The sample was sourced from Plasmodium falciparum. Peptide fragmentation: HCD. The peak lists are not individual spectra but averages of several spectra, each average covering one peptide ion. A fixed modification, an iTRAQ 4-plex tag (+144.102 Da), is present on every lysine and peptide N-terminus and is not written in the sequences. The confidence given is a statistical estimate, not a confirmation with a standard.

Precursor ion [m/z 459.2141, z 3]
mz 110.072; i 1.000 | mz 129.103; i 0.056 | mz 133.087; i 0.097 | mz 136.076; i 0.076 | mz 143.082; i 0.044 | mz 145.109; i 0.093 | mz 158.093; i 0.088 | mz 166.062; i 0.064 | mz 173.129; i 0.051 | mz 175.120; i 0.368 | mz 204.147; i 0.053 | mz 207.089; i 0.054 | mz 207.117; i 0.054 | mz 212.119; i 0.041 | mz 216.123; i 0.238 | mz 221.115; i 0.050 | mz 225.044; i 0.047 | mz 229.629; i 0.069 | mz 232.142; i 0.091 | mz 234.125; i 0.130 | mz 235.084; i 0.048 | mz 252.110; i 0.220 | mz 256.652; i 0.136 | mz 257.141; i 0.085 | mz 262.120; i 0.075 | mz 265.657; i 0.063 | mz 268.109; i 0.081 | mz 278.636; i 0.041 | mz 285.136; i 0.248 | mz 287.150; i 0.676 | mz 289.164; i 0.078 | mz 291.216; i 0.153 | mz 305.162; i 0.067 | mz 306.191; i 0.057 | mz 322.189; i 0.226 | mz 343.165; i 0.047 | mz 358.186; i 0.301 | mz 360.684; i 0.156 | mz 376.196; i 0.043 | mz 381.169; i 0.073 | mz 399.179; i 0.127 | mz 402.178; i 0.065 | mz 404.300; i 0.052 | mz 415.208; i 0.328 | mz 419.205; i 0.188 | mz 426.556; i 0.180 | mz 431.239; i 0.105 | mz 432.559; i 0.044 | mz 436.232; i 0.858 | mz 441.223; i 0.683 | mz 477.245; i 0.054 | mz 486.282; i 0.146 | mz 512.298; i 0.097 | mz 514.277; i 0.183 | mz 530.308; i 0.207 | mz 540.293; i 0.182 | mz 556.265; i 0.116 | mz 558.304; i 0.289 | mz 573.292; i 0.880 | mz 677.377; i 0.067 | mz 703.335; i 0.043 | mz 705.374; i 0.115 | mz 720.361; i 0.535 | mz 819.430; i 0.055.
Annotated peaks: 110.072 is H immonium | 145.109 is cleaved tag | 158.093 is y1-NH3 | 175.120 is y1 | 204.147 is a1 | 232.142 is b1 | 234.125 is int NF-CO | 252.110 is int HN | 257.141 is int FH-CO | 262.120 is int NF | 278.636 is y4-NH3++ | 285.136 is int FH | 287.150 is y4++ | 289.164 is b2 | 305.162 is y2-NH3 | 322.189 is y2 | 358.186 is b3-H2O | 360.684 is y5++ | 376.196 is b3 | 399.179 is int FHN | 419.205 is y3-NH3 | 426.556 is parent-H3PO4+++ | 436.232 is y3 | 556.265 is y4-NH3 | 558.304 is b5-H3PO4 | 573.292 is y4 | 703.335 is y5-NH3 | 705.374 is b6-H3PO4 | 720.361 is y5 | 819.430 is y6
Rank 1: SGST[+79.9663]VFHNFR - 0.65 or SGS[+79.9663]TVFHNFR - 0.35
The peaks do not settle the modification site.